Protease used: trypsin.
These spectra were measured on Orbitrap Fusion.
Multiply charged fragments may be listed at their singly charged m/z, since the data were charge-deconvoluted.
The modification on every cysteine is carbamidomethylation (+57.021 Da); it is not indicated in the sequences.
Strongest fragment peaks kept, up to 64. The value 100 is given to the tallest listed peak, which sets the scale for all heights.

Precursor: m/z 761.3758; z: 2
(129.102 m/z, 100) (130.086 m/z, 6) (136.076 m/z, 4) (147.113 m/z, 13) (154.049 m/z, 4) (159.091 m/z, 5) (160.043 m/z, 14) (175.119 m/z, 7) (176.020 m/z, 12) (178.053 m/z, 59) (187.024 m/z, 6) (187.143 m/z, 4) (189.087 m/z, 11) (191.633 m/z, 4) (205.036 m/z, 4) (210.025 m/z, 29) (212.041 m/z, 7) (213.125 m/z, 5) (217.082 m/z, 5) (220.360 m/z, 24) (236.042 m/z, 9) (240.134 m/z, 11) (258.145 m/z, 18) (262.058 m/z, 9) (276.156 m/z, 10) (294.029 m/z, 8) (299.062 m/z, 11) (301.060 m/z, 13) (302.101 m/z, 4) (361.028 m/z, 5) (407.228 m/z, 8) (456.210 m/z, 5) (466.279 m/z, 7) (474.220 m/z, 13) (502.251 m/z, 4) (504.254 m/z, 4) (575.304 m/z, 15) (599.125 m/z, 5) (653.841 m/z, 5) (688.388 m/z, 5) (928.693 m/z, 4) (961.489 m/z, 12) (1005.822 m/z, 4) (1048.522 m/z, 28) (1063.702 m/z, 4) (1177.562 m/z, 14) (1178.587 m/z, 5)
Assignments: 147.113 -> y1 +K, 276.156 -> y2 +E, 575.304 -> y5 +GEI, 688.388 -> y6 +I, 1048.522 -> y9 +SSW, 217.082 -> b2 +SE, 474.220 -> b4 +KE, 129.102 -> y1-H2O, 130.086 -> y1-NH3, 258.145 -> y2-H2O, 456.210 -> b4-H2O, 189.087 -> a2, 159.091 -> imm(W)
Ranked matches:
  SEKESSWIGEIEK (confidence 0.99)
Mods: none
Elemental formula: C66H104N16O25
Calculated monoisotopic mass: 1520.7359 Da
Bond coverage: 6 of 12
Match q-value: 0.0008
Stretches of unproven order: S1-E2, K3-E4, S5-W7, G9-I11